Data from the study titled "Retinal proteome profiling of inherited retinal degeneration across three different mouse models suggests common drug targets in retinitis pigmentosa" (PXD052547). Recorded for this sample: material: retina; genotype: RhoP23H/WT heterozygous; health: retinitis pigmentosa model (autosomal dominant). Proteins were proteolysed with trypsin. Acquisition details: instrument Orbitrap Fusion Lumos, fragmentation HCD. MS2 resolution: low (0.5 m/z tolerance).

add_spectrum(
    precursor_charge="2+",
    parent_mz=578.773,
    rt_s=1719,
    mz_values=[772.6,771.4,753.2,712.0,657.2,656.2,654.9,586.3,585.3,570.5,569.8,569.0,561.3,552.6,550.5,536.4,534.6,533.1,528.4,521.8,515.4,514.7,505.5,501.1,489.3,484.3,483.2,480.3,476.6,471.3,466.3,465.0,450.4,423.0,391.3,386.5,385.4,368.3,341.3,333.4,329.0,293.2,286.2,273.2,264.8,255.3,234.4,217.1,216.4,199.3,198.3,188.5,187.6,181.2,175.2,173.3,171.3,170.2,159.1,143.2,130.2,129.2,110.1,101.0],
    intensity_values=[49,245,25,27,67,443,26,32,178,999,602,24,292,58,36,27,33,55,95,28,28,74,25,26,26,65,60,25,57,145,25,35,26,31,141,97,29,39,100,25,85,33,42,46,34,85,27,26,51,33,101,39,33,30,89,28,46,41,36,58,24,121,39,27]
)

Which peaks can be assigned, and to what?
175.2 y1 +R, 391.3 y3 +SE, 528.4 y4 +H, 585.3 y5 +G, 656.2 y6 +A, 329.0 y6++, 771.4 y7 +D, 386.5 y7++, 471.3 y9++ +GL, 273.2 b3 +QSG, 286.2 y2-H2O, 255.3 b3-H2O, 368.3 b4-H2O, 484.3 b5-NH3, 569.8 parent-H2O++, 110.1 imm. H, 586.3 y5 iso1, 657.2 y6 iso1, 772.6 y7 iso1

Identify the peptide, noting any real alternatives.
QSGLDAGHSER [99%]

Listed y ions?
y1, y3, y4, y5, y6, y7 and y9.

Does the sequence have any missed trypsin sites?
Missed cleavages: none.

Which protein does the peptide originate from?
Alpha-crystallin A chain (Cryaa, P24622), residues 170 to 180.

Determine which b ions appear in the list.
b3.